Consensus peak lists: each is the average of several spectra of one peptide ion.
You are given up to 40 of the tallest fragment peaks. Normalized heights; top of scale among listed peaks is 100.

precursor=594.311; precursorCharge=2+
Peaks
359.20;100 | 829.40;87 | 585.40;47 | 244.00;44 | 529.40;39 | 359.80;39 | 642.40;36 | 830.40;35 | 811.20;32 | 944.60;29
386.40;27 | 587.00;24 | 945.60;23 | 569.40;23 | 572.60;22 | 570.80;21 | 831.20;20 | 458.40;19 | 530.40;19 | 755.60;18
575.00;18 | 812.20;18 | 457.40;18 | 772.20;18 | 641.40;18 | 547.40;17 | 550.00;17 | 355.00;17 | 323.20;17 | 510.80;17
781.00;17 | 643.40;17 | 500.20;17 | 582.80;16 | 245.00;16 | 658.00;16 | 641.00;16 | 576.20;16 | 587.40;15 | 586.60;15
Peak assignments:
y2 +PK 244.00
y3 +D 359.20
y4 +V 458.40
y5 +A 529.40
y6 +L 642.40
y7 +I 755.60
b8 829.40
b9 +D 944.60
b6-H2O 641.40
p-H2O 2+ 585.40
y6 13C 643.40
b8 13C 830.40
Proposed peptides:
1. STDEILAVDPK	near certain
Formula: C51H86N12O20; Intensity explained: 47%; Residues whose order the peaks leave open: S1-E4, P10-K11

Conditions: The sample is from Danio rerio. Peptides were fragmented with CID. The fragment scans are low resolution (about ±0.5 m/z).